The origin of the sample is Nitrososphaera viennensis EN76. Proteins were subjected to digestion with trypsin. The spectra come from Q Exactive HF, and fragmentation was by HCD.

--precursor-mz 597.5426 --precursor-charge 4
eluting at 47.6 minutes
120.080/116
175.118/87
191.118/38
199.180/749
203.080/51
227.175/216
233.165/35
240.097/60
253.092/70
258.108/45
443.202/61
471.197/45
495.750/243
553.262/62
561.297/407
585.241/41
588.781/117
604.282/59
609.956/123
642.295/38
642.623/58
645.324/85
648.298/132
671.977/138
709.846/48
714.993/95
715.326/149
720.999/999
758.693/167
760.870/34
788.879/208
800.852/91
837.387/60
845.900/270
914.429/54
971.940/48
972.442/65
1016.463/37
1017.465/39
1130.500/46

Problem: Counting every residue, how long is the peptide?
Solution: 22 residues in total.

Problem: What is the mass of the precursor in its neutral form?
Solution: 2386.141 Da, found by subtracting 1.00728 from the m/z and multiplying the difference by 4.

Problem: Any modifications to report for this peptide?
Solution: No, none.

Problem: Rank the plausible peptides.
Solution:
- IIFADHNGTEIADSARDPSTTR | 99%

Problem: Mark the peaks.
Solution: {"Imm-F": 120.080, "y(1)": 175.118, "a(2)": 199.180, "b(2)": 227.175, "int(DH)": 253.092, "int(FADH)": 471.197, "y(9) 2+": 495.750, "y(10) 2+": 553.262, "y(5)": 561.297, "y(11) 2+": 588.781, "y(17) 3+": 609.956, "y(12) 2+": 645.324, "y(18) 3+": 648.298, "y(19) 3+": 671.977, "y(13) 2+": 709.846, "y(20) 3+": 720.999, "y(21) 3+": 758.693, "y(15) 2+": 788.879, "y(16)-NH3 2+": 837.387, "y(16) 2+": 845.900, "y(17) 2+": 914.429, "y(18) 2+": 971.940, "y(18) 2+ isotope": 972.442}

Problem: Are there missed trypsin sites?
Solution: 1: after R16.